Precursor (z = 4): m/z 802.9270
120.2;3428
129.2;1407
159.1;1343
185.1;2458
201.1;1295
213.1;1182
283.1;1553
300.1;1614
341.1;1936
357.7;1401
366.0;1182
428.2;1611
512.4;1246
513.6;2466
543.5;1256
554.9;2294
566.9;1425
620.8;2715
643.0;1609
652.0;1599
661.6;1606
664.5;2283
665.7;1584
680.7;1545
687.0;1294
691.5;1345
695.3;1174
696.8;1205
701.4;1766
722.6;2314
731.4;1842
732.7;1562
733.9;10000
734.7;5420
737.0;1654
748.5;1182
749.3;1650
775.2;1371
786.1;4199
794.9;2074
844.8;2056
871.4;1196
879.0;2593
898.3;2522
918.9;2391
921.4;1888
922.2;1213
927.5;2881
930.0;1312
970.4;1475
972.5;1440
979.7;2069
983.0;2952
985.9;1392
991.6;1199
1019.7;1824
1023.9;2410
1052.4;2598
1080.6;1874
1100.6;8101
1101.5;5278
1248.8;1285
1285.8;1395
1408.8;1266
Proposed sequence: no reliable match

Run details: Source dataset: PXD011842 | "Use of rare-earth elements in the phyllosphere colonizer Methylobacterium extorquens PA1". The sample is from Methylorubrum extorquens PA1. The sample: strain: PA1; material: bacterial cells. The sample was digested using trypsin. Tandem mass spectra were obtained on Orbitrap Fusion by means of HCD fragmentation. Fragment m/z values are accurate only to about 0.5.